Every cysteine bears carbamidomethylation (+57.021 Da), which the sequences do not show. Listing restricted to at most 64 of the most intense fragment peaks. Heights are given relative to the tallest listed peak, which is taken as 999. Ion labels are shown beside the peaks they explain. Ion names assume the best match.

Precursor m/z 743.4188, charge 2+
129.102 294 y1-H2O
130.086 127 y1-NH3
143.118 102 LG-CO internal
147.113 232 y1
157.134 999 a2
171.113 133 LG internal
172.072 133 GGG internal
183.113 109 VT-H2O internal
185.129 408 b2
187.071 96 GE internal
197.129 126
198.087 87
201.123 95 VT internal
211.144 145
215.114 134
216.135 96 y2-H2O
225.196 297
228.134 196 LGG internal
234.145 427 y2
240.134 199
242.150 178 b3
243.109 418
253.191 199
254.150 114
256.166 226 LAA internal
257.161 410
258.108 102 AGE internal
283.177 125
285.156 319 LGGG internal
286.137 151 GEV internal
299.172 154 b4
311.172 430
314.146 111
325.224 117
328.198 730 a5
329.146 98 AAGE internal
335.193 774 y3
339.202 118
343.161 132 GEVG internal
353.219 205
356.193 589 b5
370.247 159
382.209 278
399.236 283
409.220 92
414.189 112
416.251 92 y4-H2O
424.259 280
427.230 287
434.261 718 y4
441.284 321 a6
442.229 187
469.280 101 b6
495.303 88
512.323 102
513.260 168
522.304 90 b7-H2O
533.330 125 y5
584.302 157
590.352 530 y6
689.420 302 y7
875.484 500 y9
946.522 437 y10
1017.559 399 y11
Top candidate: ALGGGLAAGEVGVVTSK
Probability: 0.99
PTMs: none | Mass error: +2.1 ppm | Backbone bonds with an ion: 14 of 16 | Protein match: KaiC-like domain-containing protein (TDE_1050, Q73NV2) | Position in protein: 18-34

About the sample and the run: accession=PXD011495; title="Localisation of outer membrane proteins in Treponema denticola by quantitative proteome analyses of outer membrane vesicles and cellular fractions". The analysed material came from Treponema denticola ATCC 35405. SDS-PAGE for 6 min, in-gel trypsin digestion, Orbitrap (Q Exactive) LC-MS/MS, label-free quantification with MaxQuant. Sample details: strain: ATCC 35405. The sample was digested using trypsin. Setup: Q Exactive, HCD.